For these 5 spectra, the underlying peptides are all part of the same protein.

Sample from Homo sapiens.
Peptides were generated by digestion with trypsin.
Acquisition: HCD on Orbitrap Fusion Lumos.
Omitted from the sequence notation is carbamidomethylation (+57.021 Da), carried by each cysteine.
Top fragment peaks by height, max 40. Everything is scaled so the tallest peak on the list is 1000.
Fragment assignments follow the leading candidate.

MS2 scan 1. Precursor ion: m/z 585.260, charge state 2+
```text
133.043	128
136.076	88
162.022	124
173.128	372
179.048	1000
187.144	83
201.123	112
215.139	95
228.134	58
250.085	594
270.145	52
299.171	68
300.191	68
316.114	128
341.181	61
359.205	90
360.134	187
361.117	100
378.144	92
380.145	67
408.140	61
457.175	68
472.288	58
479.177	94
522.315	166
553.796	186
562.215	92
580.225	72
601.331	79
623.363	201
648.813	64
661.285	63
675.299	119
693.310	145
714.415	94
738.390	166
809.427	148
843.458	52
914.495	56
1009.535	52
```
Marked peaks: {"y1+": 179.048, "y2+": 250.085, "y3+": 378.144, "b2+": 215.139, "b6+": 693.310, "y3-H2O+": 360.134, "y3-NH3+": 361.117, "b6-H2O+": 675.299, "a2+": 187.144, "internal VQ": 228.134, "internal AVQ": 299.171, "internal DEA": 316.114, "internal TYD": 380.145, "internal YDE": 408.140, "internal YDEA": 479.177, "immonium C(cam)": 133.043, "immonium Y": 136.076}
Rank 1: LTYDEAVQAC (confidence 99%)

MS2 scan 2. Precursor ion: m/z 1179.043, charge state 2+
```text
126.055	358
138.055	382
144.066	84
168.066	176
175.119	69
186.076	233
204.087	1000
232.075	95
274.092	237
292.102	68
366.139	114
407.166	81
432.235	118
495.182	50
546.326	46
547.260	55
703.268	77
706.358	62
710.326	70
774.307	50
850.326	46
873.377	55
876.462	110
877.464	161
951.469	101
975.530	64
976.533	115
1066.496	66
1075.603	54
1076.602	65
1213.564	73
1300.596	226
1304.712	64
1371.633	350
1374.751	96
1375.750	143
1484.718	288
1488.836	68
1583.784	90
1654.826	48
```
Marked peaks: {"y1+": 175.119, "y3+": 432.235, "y4+": 547.260, "y5+": 710.326, "y7+": 951.469, "y8+": 1066.496, "y9+": 1213.564, "y10+": 1300.596, "y11+": 1371.633, "y12+": 1484.718, "y13+": 1583.784, "y14+": 1654.826, "b2+": 232.075, "b6+": 703.268, "b7+": 774.307, "b8+": 873.377}
Rank 1: ACLDQDAVIASFDQLYDAWR (confidence 99%)

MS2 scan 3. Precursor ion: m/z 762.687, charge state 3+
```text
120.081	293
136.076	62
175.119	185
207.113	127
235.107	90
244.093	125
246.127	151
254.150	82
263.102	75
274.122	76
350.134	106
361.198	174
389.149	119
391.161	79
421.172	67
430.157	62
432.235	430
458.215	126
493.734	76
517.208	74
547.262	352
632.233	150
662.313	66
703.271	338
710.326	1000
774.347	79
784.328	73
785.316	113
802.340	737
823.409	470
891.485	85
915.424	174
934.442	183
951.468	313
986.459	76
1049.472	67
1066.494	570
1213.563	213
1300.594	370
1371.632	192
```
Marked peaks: {"y1+": 175.119, "y2+": 361.198, "y3+": 432.235, "y4+": 547.262, "y5+": 710.326, "y6+": 823.409, "y7+": 951.468, "y8+": 1066.494, "y9+": 1213.563, "y10+": 1300.594, "y11+": 1371.632, "b2+": 274.122, "b3+": 389.149, "b4+": 517.208, "b5+": 632.233, "b6+": 703.271, "b7+": 802.340, "b8+": 915.424, "b9+": 986.459, "y7-NH3+": 934.442, "y8-NH3+": 1049.472, "b7-H2O+": 784.328, "b7-NH3+": 785.316, "a2+": 246.127, "a7+": 774.347, "internal SF-CO": 207.113, "internal SF": 235.107, "internal DQ": 244.093, "internal FD": 263.102, "internal SFD": 350.134, "internal FDQ": 391.161, "internal ASFD": 421.172, "internal DQDA": 430.157, "immonium F": 120.081, "immonium Y": 136.076}
Rank 1: CLDQDAVIASFDQLYDAWR (confidence 99%)

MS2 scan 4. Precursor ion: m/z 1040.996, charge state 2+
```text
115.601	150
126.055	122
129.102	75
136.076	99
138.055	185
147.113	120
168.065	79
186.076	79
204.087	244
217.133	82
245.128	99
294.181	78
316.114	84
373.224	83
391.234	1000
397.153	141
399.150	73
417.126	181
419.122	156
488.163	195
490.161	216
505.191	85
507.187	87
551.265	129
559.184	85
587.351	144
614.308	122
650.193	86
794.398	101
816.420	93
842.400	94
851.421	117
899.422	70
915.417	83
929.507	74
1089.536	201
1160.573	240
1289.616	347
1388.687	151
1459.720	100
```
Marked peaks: {"y1+": 147.113, "y6+": 587.351, "y8+": 816.420, "y9+": 929.507, "y10+": 1089.536, "y11+": 1160.573, "y12+": 1289.616, "y13+": 1388.687, "y14+": 1459.720, "y1-H2O+": 129.102, "internal DEA": 316.114, "immonium Y": 136.076}
Rank 1: LTYDEAVQ[Deamidated]ACLNDGAQIAK (confidence 99%)

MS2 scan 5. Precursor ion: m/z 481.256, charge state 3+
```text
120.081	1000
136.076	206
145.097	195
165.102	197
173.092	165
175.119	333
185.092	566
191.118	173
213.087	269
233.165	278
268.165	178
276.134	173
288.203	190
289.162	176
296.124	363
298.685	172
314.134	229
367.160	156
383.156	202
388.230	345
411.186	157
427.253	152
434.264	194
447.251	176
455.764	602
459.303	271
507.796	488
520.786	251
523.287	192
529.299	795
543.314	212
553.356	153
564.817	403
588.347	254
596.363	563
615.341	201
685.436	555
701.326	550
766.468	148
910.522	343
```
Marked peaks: {"y1+": 175.119, "y2+": 288.203, "y3+": 459.303, "y4+": 596.363, "y4++": 298.685, "y6+": 766.468, "y7++": 427.253, "y8+": 910.522, "y8++": 455.764, "y9++": 529.299, "y10++": 564.817, "y11++": 615.341, "b2+": 213.087, "b3+": 314.134, "y8-NH3++": 447.251, "y9-NH3++": 520.786, "b3-H2O+": 296.124, "b4-H2O+": 367.160, "a2+": 185.092, "internal TA-CO": 145.097, "internal TA": 173.092, "internal AFG": 276.134, "immonium F": 120.081}
Rank 1: DPTAFGSGIHK[Carbamyl]IR (confidence 90%)

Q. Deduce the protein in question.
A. Hyaluronan and proteoglycan link protein 1 (HAPLN1, P10915).

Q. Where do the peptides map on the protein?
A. DPTAFGSGIHKIR (66-78), ACLDQDAVIASFDQLYDAWR (180-199), CLDQDAVIASFDQLYDAWR (181-199), LTYDEAVQAC (270-279), LTYDEAVQACLNDGAQIAK (270-288).

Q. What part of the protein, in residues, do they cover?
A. 15% of the protein: 52 of 354 residues.